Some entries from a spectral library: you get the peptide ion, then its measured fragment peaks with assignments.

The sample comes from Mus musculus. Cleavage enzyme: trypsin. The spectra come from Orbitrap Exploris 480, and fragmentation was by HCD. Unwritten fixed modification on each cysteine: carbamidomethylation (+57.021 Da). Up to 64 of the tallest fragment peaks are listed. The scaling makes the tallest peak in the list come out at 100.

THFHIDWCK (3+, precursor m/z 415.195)
110.071;63 = Imm-H
120.081;17 = Imm-F
129.102;60 = y1-H2O
130.065;27
130.087;23 = y1-NH3
133.043;27 = Imm-C(cam)
136.075;16
147.113;28 = y1
159.092;33 = Imm-W
166.061;23
167.093;25
173.129;9
175.119;15
179.049;7
185.165;18
195.088;26
197.603;11
201.123;9
211.120;8 = a2
221.104;7 = b2-H2O
222.088;13
226.114;22
239.114;58 = b2
248.127;31
257.140;32 = internal HF-CO
262.125;20 = b4++
268.108;11
285.134;49 = internal HF
287.175;7
289.133;8 = y2-H2O
302.113;12 = internal DW
307.144;55 = y2
325.656;13
345.214;28
347.117;8 = internal WC
359.239;7
361.172;8 = y5++
376.181;26 = b6++
381.512;68 = y8+++
386.183;42 = b3
394.844;16
398.219;12 = internal FHI
404.178;22
409.190;15 = precursor-H2O+++
422.192;16 = internal HFH
429.702;35 = y6++
448.787;12
450.191;11
493.223;47 = y3
495.247;20 = a4
503.234;38 = y7++
513.243;11 = internal FHID
517.317;35
522.302;11
523.239;40 = b4
566.845;8
571.766;20 = y8++
608.250;100 = y4
616.378;19
630.392;9
650.301;8
721.332;47 = y5
751.350;18 = b6
858.400;13 = y6
Confidence in the match: 0.99

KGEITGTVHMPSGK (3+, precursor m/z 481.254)
110.071;100 = Imm-H
129.102;84 = y1-H2O
130.086;15 = y1-NH3
147.113;21 = y1
159.077;7 = internal TG
175.120;9
186.124;10 = b2
187.072;10 = internal GE
188.103;10
204.134;20 = y2
215.139;8 = internal IT
216.098;18
242.115;7 = internal PSG
291.166;11 = y3
300.155;8 = internal GEI
304.164;8
316.682;6
328.663;48 = y6++
370.209;6 = y4-H2O
372.198;6
378.198;6 = y7++
388.220;92 = y4
401.209;10
428.251;6 = b4
448.252;8
453.740;14 = b9-NH3++
457.232;10 = y9++
462.250;44 = b9++
475.250;15 = precursor-H2O+++
475.581;53 = precursor-NH3+++
498.751;8 = y10-H2O++
501.249;8 = y5-H2O
507.754;28 = y10++
519.260;57 = y5
526.262;9
527.772;9 = b10++
564.296;14 = y11++
576.267;8
586.324;6 = b6
619.816;6 = b12++
620.314;6 = y12-NH3++
627.295;6
632.351;48
648.323;9 = b13++
652.335;6
656.318;39 = y6
657.328;49 = y13++
669.358;12 = b7-H2O
687.368;24 = b7
704.364;9
746.398;23
751.405;7
755.390;7 = y7
761.383;6
768.427;14 = b8-H2O
786.438;49 = b8
795.405;6
857.432;7
858.428;11
913.456;21 = y9
923.503;8 = b9
926.450;7
1014.505;25 = y10
1054.534;7 = b10
Confidence in the match: 0.99